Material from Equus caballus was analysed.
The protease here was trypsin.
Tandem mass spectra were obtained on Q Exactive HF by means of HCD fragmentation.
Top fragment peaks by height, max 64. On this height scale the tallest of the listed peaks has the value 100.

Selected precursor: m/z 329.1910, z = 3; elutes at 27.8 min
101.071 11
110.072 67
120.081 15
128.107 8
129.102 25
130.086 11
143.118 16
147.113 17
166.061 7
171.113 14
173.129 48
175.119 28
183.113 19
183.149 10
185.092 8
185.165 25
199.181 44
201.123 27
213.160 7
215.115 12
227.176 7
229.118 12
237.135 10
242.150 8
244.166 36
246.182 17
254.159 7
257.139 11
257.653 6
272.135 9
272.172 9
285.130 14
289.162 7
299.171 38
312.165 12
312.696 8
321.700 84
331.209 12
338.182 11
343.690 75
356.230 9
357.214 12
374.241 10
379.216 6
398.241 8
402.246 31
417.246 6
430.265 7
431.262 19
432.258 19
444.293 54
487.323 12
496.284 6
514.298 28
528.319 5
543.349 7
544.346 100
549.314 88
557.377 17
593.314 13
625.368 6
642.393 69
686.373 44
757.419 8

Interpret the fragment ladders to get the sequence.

The precursor has m/z 329.1910 and charge 3+, which gives a neutral mass of 984.551 Da.

Reading from the C-terminal end, the y series starts at water plus a proton (19.018):
y1 175.119: +156.101 = R
y2 289.162: +114.043 = N
y3 402.246: +113.084 = L/I
y4 549.314: +147.068 = F
y5 686.373: +137.059 = H
From the final y ion to the full peptide (MH+): 299.19 = an open gap

Together the steps give {299.19}HFLNR, with each open stretch written as its mass. Leu and Ile weigh the same, so both are written L.

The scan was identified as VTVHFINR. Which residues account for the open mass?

The gap of 299.19 is VTV, calculated 299.185.
The whole peptide comes to 984.550 Da, against 984.551 measured.

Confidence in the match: 99%
Labelled peaks: y4 549.314, y5²⁺ 343.690, imm H 110.072, a2 173.129, y5 686.373, y3 402.246, y1 175.119, b2 201.123, b2-H2O 183.113, imm F 120.081, int. TVH 338.182, y2-NH3 272.135, y2 289.162